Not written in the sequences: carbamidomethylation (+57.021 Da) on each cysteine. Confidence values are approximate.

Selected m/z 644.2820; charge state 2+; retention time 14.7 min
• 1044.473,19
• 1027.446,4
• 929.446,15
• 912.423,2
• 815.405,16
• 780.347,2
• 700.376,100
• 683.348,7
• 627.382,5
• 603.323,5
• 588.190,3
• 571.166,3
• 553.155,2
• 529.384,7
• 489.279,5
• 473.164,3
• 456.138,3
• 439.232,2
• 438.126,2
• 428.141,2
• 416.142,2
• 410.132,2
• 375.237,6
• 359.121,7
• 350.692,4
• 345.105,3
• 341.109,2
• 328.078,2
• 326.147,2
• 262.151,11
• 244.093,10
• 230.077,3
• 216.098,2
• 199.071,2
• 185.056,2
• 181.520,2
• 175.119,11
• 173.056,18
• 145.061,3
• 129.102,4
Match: DGADNDPNNLSR, firm
Precursor error: +0.6 ppm | Intensity explained: 89% | Bond coverage: 10 of 11 | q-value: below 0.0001 | Source protein: S1 RNA binding domain-containing protein (TGME49_211670, A0A125YJ44) | Residues: 207-218 | Protein's organism: Toxoplasma gondii | Measured neutral mass: 1286.549 Da | Order not shown by the fragments: D1-G2
Matched peaks:
ion	m/z
y1+	175.119
y2+	262.151
y3+	375.237
y4+	489.279
y5+	603.323
y6+	700.376
y6++	350.692
y7+	815.405
y8+	929.446
y9+	1044.473
b2+	173.056
b3+	244.093
b4+	359.121
b5+	473.164
b6+	588.190
y6-NH3+	683.348
y8-NH3+	912.423
y9-NH3+	1027.446
b4-H2O+	341.109
b5-NH3+	456.138
b6-NH3+	571.166
a2+	145.061
a3+	216.098
int DN	230.077
int PNN	326.147
int DND	345.105
int ADND	416.142
int PNNL	439.232

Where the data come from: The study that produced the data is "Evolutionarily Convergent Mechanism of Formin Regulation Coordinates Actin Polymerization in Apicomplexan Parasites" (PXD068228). Organism of origin: Toxoplasma gondii ME49. Recorded for this sample: strain: ME49; extract: in-gel tryptic digest. Digestion of the proteins employed trypsin. The mass spectrometer used for acquisition was Orbitrap Eclipse.